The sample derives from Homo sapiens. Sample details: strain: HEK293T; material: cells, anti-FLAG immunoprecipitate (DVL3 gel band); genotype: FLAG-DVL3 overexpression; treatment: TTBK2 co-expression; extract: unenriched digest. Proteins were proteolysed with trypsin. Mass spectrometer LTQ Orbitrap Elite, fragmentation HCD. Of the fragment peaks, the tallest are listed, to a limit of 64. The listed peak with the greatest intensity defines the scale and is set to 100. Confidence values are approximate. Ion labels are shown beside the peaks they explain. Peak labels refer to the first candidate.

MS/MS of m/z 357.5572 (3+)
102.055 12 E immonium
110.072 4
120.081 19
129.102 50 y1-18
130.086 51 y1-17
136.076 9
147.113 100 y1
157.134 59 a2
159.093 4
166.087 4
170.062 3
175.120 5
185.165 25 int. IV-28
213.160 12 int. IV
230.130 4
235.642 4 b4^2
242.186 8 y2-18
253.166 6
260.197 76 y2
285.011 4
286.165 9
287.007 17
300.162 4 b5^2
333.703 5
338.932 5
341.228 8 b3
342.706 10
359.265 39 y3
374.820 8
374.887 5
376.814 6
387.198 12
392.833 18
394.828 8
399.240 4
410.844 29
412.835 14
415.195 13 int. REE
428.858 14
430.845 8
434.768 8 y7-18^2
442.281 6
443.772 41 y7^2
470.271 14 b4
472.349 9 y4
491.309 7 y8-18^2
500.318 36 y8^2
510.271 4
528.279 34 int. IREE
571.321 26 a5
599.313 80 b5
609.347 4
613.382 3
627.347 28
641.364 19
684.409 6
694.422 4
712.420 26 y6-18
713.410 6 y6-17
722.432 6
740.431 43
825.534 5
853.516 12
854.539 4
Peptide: AIREEIVLK
Estimated confidence: 0.99
Modified residues: none | Elemental formula: C48H87N13O14 | Share of listed intensity explained: 66% | Bond coverage: 8 of 8 | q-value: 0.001 | Protein match: AP-2 complex subunit alpha-1 (AP2A1, O95782) | Residues: 419-427 | Species: Homo sapiens